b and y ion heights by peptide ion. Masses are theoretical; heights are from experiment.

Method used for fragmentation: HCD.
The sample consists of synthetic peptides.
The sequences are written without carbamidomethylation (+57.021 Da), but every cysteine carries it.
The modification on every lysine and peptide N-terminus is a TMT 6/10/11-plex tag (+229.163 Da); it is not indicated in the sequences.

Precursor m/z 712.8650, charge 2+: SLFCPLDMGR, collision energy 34
[175.119,130] (y1)
[232.140,30] (y2)
[317.202,170] (b1)
[363.181,1000] (y3)
[430.286,180] (b2)
[478.208,50] (y4)
[577.355,180] (b3)
[688.345,140] (y6)
[737.385,310] (b4)
[848.375,70] (y7)
[947.522,50] (b6)
[995.444,100] (y8)
[1062.549,370] (b7)
[1108.528,60] (y9)
[1193.590,20] (b8)
[1250.611,30] (b9)

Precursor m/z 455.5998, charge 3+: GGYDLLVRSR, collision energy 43
[175.119,230] (y1)
[209.630,10] (y3^2+)
[259.164,40] (y4^2+)
[262.151,160] (y2)
[287.192,50] (b1)
[315.706,80] (y5^2+)
[344.213,210] (b2)
[372.248,480] (y6^2+)
[418.252,20] (y3)
[429.761,20] (y7^2+)
[507.276,230] (b3)
[511.293,20] (y8^2+)
[517.320,60] (y4)
[539.804,30] (y9^2+)
[622.303,1000] (b4)
[630.405,30] (y5)
[735.387,130] (b5)
[743.489,20] (y6)
[848.472,30] (b6)

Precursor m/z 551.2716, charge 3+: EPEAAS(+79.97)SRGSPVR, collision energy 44
[175.119,1000] (y1)
[186.124,30] (y3^2+)
[359.213,830] (b1)
[371.240,160] (y3)
[379.717,140] (y7^2+)
[456.266,110] (b2)
[458.272,80] (y4)
[515.294,360] (y5)
[585.308,490] (b3)
[656.345,250] (b4)

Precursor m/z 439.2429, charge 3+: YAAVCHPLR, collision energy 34
[175.119,390] (y1)
[193.132,30] (y3^2+)
[261.661,100] (y4^2+)
[288.203,50] (y2)
[341.676,70] (y5^2+)
[385.256,1000] (y3)
[393.234,90] (b1)
[464.271,340] (b2)
[522.315,300] (y4)
[535.308,750] (b3)
[634.376,470] (b4)
[682.345,230] (y5)
[781.414,30] (y6)
[794.407,230] (b5)
[852.451,20] (y7)
[923.488,30] (y8)

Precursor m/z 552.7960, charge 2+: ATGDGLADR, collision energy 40
[175.119,1000] (y1)
[290.146,46] (y2)
[301.207,149] (b1)
[361.183,34] (y3)
[402.255,69] (b2)
[459.276,34] (b3)
[531.289,598] (y5)
[574.303,402] (b4)
[631.325,299] (b5)
[646.315,11] (y6)
[703.337,46] (y7)
[744.409,138] (b6)
[804.385,69] (y8)
[815.446,57] (b7)
[930.473,172] (b8)